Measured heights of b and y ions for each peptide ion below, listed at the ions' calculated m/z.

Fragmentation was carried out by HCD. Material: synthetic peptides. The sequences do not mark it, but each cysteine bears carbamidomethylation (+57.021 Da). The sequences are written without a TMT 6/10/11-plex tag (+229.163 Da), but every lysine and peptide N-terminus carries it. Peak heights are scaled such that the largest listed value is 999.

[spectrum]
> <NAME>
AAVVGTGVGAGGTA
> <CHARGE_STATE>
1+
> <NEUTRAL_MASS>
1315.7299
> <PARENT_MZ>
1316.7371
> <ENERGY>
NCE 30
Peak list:
301.207;170 b1
372.244;420 b2
433.204;50 y6
471.313;999 b3
570.381;949 b4
627.403;380 b5
728.450;340 b6
747.363;50 y10
785.472;519 b7
884.540;490 b8
941.562;330 b9
1012.599;260 b10
1069.620;140 b11
1126.642;110 b12
1227.689;90 b13

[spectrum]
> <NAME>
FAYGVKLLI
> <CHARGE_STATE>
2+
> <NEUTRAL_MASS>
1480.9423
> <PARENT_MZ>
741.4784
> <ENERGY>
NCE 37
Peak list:
377.239;549 b1
448.276;519 b2
562.847;919 b6 2+
611.339;260 b3
619.389;999 b7 2+
668.361;300 b4
675.931;639 b8 2+
715.528;260 y4
767.429;260 b5
814.596;80 y5
871.618;290 y6
1034.681;300 y7
1105.718;280 y8

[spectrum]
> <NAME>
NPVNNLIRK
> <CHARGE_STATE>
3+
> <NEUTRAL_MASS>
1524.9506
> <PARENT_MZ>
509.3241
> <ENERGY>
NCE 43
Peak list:
266.692;14 y2 2+
323.234;27 y3 2+
344.213;999 b1
376.276;506 y1
379.776;41 y4 2+
436.798;41 y5 2+
441.266;110 b2
493.819;41 y6 2+
532.377;27 y2
540.334;219 b3
543.353;41 y7 2+
575.848;41 b8 2+
591.880;643 y8 2+
645.461;14 y3
654.377;233 b4
758.545;14 y4
768.420;246 b5
872.588;14 y5
881.504;55 b6
986.631;55 y6
994.588;14 b7
1182.752;27 y8

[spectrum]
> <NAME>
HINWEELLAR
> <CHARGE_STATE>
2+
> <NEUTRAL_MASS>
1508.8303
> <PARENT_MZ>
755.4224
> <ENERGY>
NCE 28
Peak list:
175.119;539 y1
246.156;100 y2
359.240;70 y3
367.229;999 b1
455.243;60 b5 2+
472.324;470 y4
480.313;579 b2
519.764;649 b6 2+
576.306;569 b7 2+
594.356;210 b3
601.367;340 y5
632.848;110 b8 2+
730.409;120 y6
780.435;80 b4
909.478;260 b5
916.489;170 y7
1030.532;619 y8
1038.521;280 b6
1143.616;809 y9
1151.605;200 b7
1264.689;150 b8
1335.726;280 b9

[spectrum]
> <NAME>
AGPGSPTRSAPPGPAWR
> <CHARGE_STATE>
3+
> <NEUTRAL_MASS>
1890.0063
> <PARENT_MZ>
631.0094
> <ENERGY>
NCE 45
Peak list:
175.119;999 y1
265.148;30 y4 2+
301.207;430 b1
342.185;100 y6 2+
358.229;410 b2
361.198;110 y2
390.711;120 y7 2+
432.235;40 y3
455.282;40 b3
477.272;190 b8 2+
512.303;380 b4
520.788;120 b9 2+
529.288;170 y4
547.796;40 y10 2+
556.307;360 b10 2+
586.310;290 y5
599.335;869 b5
604.833;160 b11 2+
646.847;50 y12 2+
653.359;90 b12 2+
681.870;549 b13 2+
683.362;609 y6
690.363;20 y13 2+
718.873;20 y14 2+
730.396;70 b14 2+
765.915;30 b15 2+
767.400;70 y15 2+
780.415;869 y7
795.910;70 y16 2+
797.435;110 b7
851.452;280 y8
858.955;50 b16 2+
938.484;370 y9
1040.569;20 b9
1094.585;110 y10
1111.606;30 b10
1362.733;50 b13
1533.792;20 y15

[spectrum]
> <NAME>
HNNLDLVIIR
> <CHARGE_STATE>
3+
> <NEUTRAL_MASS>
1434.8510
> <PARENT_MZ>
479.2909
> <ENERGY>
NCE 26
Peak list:
175.119;60 y1
241.140;100 b2 2+
250.681;20 y4 2+
288.203;70 y2
298.161;999 b3 2+
307.223;20 y5 2+
354.703;190 b4 2+
367.229;100 b1
401.287;400 y3
412.217;749 b5 2+
468.759;130 b6 2+
481.272;70 b2
500.355;380 y4
518.293;30 b7 2+
595.315;170 b3
613.440;370 y5
708.399;20 b4
728.466;669 y6
823.426;130 b5
841.551;110 y7
936.510;40 b6
955.594;20 y8
1035.578;10 b7

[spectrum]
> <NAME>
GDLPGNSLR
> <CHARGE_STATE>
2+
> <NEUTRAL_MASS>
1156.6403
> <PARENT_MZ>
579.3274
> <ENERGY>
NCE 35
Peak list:
175.119;626 y1
287.192;53 b1
288.203;67 y2
375.235;40 y3
402.219;999 b2
436.235;53 y8 2+
515.303;519 b3
546.299;27 y5
612.355;27 b4
643.352;240 y6
669.377;107 b5
756.436;453 y7
783.420;120 b6
870.452;133 b7
871.463;80 y8
983.536;53 b8

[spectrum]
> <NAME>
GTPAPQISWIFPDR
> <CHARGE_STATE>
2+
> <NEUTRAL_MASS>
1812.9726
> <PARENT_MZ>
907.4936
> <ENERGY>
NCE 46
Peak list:
175.119;999 y1
287.192;679 b1
290.146;40 y2
387.199;390 y3
388.239;629 b2
485.292;40 b3
534.267;200 y4
556.329;799 b4
647.351;80 y5
653.382;20 b5
781.441;260 b6
833.430;60 y6
894.525;50 b7
920.462;80 y7
981.557;70 b8
1033.547;40 y8
1161.605;20 y9
1258.658;50 y10
1329.695;10 y11
1426.748;40 y12

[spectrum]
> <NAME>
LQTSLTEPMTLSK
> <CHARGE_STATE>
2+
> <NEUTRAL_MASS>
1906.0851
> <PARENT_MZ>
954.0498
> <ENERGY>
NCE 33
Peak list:
343.254;569 b1
376.276;509 y1
463.308;480 y2
471.313;500 b2
572.361;300 b3
576.392;210 y3
659.393;370 b4
677.440;190 y4
772.477;260 b5
808.480;30 y5
873.524;270 b6
905.533;999 y6
1002.567;549 b7
1034.575;140 y7
1099.620;30 b8
1135.623;180 y8
1230.660;60 b9
1248.707;50 y9
1331.708;50 b10
1335.739;80 y10
1436.787;60 y11
1444.792;20 b11
1564.845;40 y12

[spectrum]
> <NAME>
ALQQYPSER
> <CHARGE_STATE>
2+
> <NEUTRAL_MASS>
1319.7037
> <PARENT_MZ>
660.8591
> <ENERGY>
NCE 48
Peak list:
175.119;909 y1
301.207;999 b1
304.162;100 y2
390.188;20 y6 2+
391.194;60 y3
414.291;849 b2
488.246;400 y4
542.350;939 b3
651.310;120 y5
670.409;539 b4
779.368;50 y6
833.472;60 b5
907.427;50 y7
1020.511;50 y8
1146.599;20 b8